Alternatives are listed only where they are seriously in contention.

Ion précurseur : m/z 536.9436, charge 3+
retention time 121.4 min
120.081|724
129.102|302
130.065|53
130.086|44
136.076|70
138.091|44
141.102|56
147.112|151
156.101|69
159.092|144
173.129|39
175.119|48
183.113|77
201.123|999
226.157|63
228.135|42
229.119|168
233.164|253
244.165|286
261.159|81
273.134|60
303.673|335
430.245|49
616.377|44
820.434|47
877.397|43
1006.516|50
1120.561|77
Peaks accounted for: 147.11 = y_1 +K, 244.17 = y_2 +P, 430.25 = y_3 +W, 820.43 = y_6 +DKF, 1006.52 = y_7 +W, 1120.56 = y_8 +N, 229.12 = b_2 +DL, 129.10 = y_1-18, 130.09 = y_1-17, 226.16 = y_2-18, 201.12 = a_2, 228.14 = LN internal, 233.16 = LF-28 internal, 261.16 = LF internal, 120.08 = immonium F, 159.09 = immonium W
Top hit: DLFLNWDKFWPK
Conf.: 0.99
Elemental formula: C81H109N17O18; Mass error: -2.9 ppm; Bonds covered: 7 of 11; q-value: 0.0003; Species: Streptococcus mutans; Observed mass: 1607.809 Da; Stretches of unproven order: D1-L2, F3-L4, D7-F9

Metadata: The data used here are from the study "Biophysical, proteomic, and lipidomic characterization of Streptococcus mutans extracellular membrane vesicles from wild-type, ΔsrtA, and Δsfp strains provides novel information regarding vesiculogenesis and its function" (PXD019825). Origin (species): Streptococcus mutans serotype C. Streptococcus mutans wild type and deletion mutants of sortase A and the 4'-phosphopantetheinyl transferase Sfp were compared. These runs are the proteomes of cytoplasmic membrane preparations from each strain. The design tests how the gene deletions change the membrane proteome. The sample: material: cytoplasmic membrane; medium: Terleckyj defined medium; genotype: wild type. Proteins were digested with trypsin. Instrument used: Q Exactive HF.